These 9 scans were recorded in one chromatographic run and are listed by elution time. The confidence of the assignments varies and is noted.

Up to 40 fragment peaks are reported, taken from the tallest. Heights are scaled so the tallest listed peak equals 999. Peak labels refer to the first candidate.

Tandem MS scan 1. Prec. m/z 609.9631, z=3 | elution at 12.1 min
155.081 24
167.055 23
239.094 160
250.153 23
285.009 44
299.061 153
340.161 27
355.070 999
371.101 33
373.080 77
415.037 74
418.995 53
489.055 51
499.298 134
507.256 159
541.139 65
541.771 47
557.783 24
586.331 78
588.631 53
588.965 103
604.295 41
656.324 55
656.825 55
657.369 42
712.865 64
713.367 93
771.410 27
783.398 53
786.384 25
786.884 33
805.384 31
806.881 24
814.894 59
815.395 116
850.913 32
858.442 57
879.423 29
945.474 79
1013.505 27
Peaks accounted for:
250.153,y4^2+
340.161,b5-CH4SO
499.298,y4
541.771,y10^2+
586.331,y5
588.631,precursor-CH4SO^3+
588.965,precursor-CH4SO^3+ 13C
656.324,y12^2+
656.825,y12^2+ 13C
657.369,y6
712.865,y13^2+
713.367,y13^2+ 13C
771.410,y7
786.384,y14^2+
786.884,y14^2+ 13C
814.894,y15^2+
858.442,y8
945.474,y9
Ranked matches:
  AGAGM(+15.99)ITQHSSNASPINR (99%)

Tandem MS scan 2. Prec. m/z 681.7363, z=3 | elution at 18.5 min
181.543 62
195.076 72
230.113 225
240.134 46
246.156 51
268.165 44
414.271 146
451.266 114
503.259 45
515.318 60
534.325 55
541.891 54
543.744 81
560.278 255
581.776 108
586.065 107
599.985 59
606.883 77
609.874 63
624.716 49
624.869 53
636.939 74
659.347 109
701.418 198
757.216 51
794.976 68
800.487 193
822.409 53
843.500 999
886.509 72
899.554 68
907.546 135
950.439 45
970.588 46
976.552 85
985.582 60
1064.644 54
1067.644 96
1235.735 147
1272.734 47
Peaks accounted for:
230.113,b2
240.134,APA internal
268.165,PAV internal
414.271,y4
451.266,QKPP internal
515.318,y5
534.325,y11^2+
701.418,y7
794.976,y16^2+
800.487,y8
843.500,y17^2+
899.554,y9
907.546,y18^2+
970.588,y10
976.552,b9
1067.644,y11
1235.735,y13
Ranked matches:
  TQKPPQKPAPAVVSVTPAVK (99%)

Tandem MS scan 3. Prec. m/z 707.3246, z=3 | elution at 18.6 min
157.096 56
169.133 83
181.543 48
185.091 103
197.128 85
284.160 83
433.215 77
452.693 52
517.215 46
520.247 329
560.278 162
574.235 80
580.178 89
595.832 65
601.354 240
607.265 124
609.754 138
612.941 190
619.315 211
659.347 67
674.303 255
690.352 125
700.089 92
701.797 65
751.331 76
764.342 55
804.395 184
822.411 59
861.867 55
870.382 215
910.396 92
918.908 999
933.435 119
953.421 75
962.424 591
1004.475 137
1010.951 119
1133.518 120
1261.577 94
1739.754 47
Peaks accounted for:
157.096,PS-CO internal
169.133,a2
185.091,PS internal
197.128,b2
284.160,b3
433.215,y4
520.247,y5
612.941,y17^3+
619.315,y6
674.303,y19^3+
690.352,y7
751.331,b14^2+
764.342,y14^2+
804.395,y8
861.867,y16-NH3^2+
870.382,y16^2+
910.396,y17-NH3^2+
918.908,y17^2+
933.435,y9
953.421,y18-H2O^2+
962.424,y18^2+
1004.475,y10
1010.951,y19^2+
1133.518,y11
1261.577,y12
1739.754,y16
Ranked matches:
  VPSPPDEHQEAENAVSSGNR (99%)

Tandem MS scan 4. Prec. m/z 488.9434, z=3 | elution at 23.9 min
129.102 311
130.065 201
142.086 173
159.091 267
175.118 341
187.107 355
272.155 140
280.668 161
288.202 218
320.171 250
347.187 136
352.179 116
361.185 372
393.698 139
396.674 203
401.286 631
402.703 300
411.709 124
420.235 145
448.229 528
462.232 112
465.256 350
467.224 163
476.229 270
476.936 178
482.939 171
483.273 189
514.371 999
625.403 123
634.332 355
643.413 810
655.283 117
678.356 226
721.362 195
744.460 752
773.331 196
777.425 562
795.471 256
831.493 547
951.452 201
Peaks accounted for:
175.118,y1
288.202,y2
401.286,y3
467.224,b6
482.939,precursor-H2O^3+
483.273,precursor-H2O^3+ 13C
514.371,y4
951.452,b12
Ranked matches:
  SAPGGPAASPSALLLR (90%)

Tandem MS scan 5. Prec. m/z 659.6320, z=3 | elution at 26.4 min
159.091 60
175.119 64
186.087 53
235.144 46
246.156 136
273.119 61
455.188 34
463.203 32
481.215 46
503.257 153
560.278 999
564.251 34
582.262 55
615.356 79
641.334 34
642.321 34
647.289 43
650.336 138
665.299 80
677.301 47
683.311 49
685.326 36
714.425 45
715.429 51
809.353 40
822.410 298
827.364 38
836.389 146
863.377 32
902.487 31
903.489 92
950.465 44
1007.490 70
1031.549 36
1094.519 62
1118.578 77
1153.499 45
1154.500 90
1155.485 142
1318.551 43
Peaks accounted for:
822.410,b7
863.377,y7
1155.485,y9
Ranked matches:
  LEEEALHEYREDSNDK (60%)
  another sequence or form (40%)

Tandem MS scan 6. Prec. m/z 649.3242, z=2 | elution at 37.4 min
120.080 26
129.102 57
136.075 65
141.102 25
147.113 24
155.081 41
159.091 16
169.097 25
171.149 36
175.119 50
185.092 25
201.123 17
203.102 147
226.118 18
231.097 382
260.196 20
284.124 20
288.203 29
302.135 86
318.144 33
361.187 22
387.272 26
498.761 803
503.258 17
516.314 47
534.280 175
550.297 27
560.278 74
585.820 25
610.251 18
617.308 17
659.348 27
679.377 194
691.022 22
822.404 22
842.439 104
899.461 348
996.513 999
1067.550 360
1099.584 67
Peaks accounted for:
136.075,imm(Y)
141.102,AP-CO internal
155.081,PG internal
169.097,AP internal
175.119,y1
203.102,a2
226.118,APG internal
231.097,b2
284.124,b3-H2O
288.203,y2
302.135,b3
318.144,PGY internal
387.272,y3
498.761,y8^2+
516.314,y4
534.280,y9^2+
610.251,PGYYE internal
679.377,y5
842.439,y6
899.461,y7
996.513,y8
1067.550,y9
Ranked matches:
  TEAPGYYEVIR (99%)

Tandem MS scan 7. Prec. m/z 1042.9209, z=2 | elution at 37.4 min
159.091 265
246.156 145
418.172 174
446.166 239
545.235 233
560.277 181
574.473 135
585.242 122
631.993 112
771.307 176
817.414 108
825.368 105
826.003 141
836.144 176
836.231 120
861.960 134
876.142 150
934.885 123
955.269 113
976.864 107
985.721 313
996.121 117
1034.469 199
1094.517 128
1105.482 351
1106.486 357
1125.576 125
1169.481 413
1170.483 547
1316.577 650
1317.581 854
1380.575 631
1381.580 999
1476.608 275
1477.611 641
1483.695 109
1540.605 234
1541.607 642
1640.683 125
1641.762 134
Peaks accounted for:
159.091,imm(W)
246.156,y2
418.172,a4
446.166,b4
545.235,b5
585.242,y10^2+
825.368,y7
1105.482,y10-CH4SO
1106.486,y10-CH4SO 13C
1169.481,y10
1170.483,y10 13C
1316.577,y12-CH4SO
1317.581,y12-CH4SO 13C
1380.575,y12
1381.580,y12 13C
1476.608,y13-CH4SO
1540.605,y13
Ranked matches:
  SGDWVC(+57.02)PNPSC(+57.02)GNM(+15.99)NFAR (90%)

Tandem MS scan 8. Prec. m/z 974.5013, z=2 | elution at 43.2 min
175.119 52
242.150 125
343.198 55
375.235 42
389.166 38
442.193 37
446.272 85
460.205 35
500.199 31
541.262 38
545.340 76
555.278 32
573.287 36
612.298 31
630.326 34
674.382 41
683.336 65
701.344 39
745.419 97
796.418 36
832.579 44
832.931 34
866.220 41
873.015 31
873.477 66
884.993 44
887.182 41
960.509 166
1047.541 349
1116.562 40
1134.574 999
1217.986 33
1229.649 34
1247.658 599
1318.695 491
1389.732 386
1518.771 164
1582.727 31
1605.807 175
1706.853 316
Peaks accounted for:
175.119,y1
242.150,b2
343.198,b3
375.235,y3
389.166,TSEA internal
446.272,y4
541.262,b5-H2O
545.340,y5
612.298,b6-H2O
674.382,y6
683.336,b7-H2O
701.344,b7
745.419,y7
796.418,b8-H2O
873.477,y8
960.509,y9
1047.541,y10
1116.562,y11-H2O
1134.574,y11
1229.649,y12-H2O
1247.658,y12
1318.695,y13
1389.732,y14
1518.771,y15
1605.807,y16
1706.853,y17
Ranked matches:
  LQTSEAALSSSQAEVASLR (99%)

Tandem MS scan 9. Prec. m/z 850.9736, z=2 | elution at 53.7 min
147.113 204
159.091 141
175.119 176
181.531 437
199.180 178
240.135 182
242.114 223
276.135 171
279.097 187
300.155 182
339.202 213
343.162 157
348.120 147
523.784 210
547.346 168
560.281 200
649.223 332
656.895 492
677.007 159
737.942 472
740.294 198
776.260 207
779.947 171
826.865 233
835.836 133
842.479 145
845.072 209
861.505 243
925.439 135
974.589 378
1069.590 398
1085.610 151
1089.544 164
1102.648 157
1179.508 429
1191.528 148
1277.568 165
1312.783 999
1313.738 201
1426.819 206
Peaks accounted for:
147.113,y1
242.114,b3-H2O
339.202,PLQ internal
547.346,y5
656.895,y12^2+
861.505,y8
974.589,y9
1102.648,y10
1312.783,y12
Ranked matches:
  GTTEPLQISQVSLISK (90%)

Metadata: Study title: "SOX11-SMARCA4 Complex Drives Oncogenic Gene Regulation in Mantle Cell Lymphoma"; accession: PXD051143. The sample derives from Homo sapiens. The sample: strain: JVM2; material: nuclear protein extract; genotype: BioID2-SOX11 fusion; treatment: doxycycline 0.1 ug/mL and biotin 50 uM; time: 24 h; extract: streptavidin pull-down of biotinylated proteins. Protease used: trypsin. Fragmentation: HCD; instrument: Orbitrap Fusion Lumos.